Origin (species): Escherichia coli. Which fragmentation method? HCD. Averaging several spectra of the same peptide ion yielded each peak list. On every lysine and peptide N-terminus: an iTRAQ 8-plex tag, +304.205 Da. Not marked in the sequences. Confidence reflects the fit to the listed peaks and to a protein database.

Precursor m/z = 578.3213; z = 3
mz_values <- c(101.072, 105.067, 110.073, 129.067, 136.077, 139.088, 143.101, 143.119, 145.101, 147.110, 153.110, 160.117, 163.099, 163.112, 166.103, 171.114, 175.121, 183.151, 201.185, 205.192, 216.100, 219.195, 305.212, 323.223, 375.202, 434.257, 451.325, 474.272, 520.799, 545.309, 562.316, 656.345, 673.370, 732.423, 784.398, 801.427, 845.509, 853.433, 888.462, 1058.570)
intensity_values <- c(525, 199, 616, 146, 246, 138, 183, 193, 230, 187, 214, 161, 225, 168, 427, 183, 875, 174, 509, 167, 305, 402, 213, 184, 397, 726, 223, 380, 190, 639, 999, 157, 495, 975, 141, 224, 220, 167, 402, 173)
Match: EQLGLSQQAVAER, 0.99
PTMs: only the fixed ones; Chemical formula: C66[13C]7H125N22[15N]O25; Monoisotopic mass: 1731.9422 Da; Intensity explained: 61%; Backbone bonds with an ion: 11 of 12; Order not shown by the fragments: A11-E12
Annotated peaks:
101.07	imm(Q)
143.12	int. LG-CO
171.11	int. LG
175.12	y1
216.10	int. SQ
305.21	cleaved tag
375.20	y3
434.26	b1
474.27	y4
545.31	y5
562.32	b2
656.35	y6-NH3
673.37	y6
732.42	b4
784.40	y7-NH3
801.43	y7
845.51	b5
888.46	y8
1058.57	y10